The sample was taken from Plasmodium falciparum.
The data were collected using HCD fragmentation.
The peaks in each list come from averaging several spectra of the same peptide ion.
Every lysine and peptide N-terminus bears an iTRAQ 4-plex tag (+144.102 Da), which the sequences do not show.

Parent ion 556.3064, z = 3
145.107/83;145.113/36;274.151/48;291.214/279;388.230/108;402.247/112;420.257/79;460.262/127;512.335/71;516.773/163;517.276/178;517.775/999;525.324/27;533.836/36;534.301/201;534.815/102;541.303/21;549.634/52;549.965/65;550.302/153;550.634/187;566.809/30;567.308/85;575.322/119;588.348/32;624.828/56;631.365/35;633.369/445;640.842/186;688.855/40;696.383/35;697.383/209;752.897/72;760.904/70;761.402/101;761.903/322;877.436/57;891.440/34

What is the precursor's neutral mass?
Taking the proton mass 1.00728 off the m/z and then multiplying by 3 gives 1665.897 Da.

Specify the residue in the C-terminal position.
Lysine, written K.

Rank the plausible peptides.
EIMKEDVNEK (prob. 99%)

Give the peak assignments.
whole tag at 145.107 | b_1 at 274.151 | y_1 at 291.214 | y_2-18 at 402.247 | y_2 at 420.257 | b_5^2 at 460.262 | y_3-17 at 517.276 | b_6^2 at 517.775 | y_3 at 534.301 | precursor-18^3 at 550.302 | precursor-17^3 at 550.634 | y_7-17^2 at 566.809 | b_7^2 at 567.308 | y_7^2 at 575.322 | y_4 at 633.369 | y_8^2 at 640.842 | b_9^2 at 688.855 | y_9^2 at 697.383 | y_6 at 877.436

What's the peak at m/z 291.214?
What appears at m/z 291.214 is y_1, namely the last residue (K), charge 1+.